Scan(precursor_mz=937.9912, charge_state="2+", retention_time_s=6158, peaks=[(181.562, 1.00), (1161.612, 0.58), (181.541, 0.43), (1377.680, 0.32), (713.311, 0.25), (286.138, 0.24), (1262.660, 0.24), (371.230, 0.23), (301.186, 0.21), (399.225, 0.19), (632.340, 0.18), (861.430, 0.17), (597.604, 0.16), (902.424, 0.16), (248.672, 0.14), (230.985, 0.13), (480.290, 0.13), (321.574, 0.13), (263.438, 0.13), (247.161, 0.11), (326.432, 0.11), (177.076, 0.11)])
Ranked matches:
1) LDGLVDTPTGYIESLPK(cam) 0.30
2) LDGLVDTPTGYIE(cam)SLPK 0.05
3) none of these 0.65
The site of the modification is ambiguous.
Peaks accounted for for the first candidate: 286.138 is b3, 301.186 is y2, 371.230 is a4, 399.225 is b4, 1161.612 is y10, 1262.660 is y11, 1377.680 is y12

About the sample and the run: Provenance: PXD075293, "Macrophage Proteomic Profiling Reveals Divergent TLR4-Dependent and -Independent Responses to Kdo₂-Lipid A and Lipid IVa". The sample under study is from Mus musculus. Sample details: strain: immortalized bone-marrow-derived macrophages (iBMDM); material: cells; genotype: AOAH knockout; treatment: Pam3CSK4 priming then transfected Kdo2-lipid A (double stimulation); time: 6 h priming then 24 h transfection. The peptides come from proteins digested with trypsin. MS/MS on LTQ Orbitrap Elite, fragmentation by HCD.